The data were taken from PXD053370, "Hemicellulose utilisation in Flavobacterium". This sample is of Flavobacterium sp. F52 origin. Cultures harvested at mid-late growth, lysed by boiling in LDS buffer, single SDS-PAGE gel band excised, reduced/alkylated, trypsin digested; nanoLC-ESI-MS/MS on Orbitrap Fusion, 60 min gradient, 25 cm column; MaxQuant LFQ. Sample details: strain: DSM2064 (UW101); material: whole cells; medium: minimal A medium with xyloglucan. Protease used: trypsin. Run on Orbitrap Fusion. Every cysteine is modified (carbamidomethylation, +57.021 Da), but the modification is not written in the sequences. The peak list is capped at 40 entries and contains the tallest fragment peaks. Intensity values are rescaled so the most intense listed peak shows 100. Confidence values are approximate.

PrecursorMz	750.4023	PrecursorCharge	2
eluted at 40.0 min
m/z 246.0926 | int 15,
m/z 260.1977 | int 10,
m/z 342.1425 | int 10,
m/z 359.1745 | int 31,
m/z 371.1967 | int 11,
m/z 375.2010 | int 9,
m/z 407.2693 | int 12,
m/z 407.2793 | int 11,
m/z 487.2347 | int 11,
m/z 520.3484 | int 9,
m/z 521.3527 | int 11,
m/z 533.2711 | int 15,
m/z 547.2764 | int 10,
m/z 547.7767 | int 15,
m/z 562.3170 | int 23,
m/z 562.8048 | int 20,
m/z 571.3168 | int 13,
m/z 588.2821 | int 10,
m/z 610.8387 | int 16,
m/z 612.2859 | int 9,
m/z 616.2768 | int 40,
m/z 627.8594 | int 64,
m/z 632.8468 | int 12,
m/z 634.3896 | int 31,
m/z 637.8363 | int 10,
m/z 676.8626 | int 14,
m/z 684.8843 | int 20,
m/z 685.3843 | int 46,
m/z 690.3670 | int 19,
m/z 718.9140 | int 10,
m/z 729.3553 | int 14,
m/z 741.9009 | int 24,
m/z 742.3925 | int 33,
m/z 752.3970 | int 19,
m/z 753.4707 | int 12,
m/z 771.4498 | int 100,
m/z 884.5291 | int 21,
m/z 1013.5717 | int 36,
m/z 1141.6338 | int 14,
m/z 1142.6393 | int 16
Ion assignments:
* 260.1977 = y2 +LK
* 407.2693 = y3 +F
* 520.3484 = y4 +L
* 634.3896 = y5 +N
* 771.4498 = y6 +H
* 884.5291 = y7 +I
* 1013.5717 = y8 +E
* 1141.6338 = y9 +Q
* 571.3168 = y9^2
* 627.8594 = y10^2 +I
* 684.8843 = y11^2 +N
* 246.0926 = b2 +MN
* 359.1745 = b3 +I
* 487.2347 = b4 +Q
* 616.2768 = b5 +E
* 729.3553 = b6 +I
* 547.2764 = b9^2 +HNL
* 562.3170 = y9-H2O^2
* 562.8048 = y9-NH3^2
* 342.1425 = b3-NH3
* 612.2859 = b10-NH3^2
* 588.2821 = a5
* 741.9009 = parent-NH3^2
* 375.2010 = internal NLF
* 1142.6393 = y9 isotope
Possible identities:
* MNIQEIHNLFLK (very high)
Modified residues: none | Precursor mass error: -4.4 ppm | Backbone bonds with an ion: 10 of 11 | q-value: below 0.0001 | Observed mass: 1498.790 Da